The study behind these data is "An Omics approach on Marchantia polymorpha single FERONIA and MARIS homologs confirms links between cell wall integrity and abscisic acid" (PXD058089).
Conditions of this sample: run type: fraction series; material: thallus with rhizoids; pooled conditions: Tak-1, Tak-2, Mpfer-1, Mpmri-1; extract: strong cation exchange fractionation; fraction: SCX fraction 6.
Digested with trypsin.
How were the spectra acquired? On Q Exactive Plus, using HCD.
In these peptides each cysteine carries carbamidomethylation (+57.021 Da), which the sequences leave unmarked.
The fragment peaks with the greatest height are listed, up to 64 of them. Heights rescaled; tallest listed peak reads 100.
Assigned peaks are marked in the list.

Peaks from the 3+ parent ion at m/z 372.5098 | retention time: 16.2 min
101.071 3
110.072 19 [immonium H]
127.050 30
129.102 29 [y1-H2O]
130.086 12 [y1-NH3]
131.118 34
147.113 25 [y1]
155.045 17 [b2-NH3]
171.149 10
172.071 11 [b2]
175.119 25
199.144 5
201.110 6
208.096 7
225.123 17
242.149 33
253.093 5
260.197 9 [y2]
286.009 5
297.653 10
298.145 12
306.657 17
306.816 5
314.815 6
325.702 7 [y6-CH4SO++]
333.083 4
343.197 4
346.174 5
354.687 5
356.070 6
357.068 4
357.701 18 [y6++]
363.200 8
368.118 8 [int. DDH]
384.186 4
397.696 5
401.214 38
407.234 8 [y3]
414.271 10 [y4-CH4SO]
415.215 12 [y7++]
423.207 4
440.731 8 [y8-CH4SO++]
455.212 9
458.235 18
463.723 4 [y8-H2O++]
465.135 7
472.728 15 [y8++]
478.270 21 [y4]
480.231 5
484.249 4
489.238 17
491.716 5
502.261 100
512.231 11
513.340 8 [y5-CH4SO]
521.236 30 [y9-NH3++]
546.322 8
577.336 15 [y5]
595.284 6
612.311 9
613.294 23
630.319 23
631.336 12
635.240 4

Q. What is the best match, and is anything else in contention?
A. GNDDHVAM[Oxidation]IK, 0.99

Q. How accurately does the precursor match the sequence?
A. -0.1 ppm, based on a calculated m/z of 372.5098.

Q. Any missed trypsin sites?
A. No missed sites.

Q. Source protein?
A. 14-3-3 domain-containing protein (AXG93_1130s1190, A0A176VJA6), residues 80 to 89.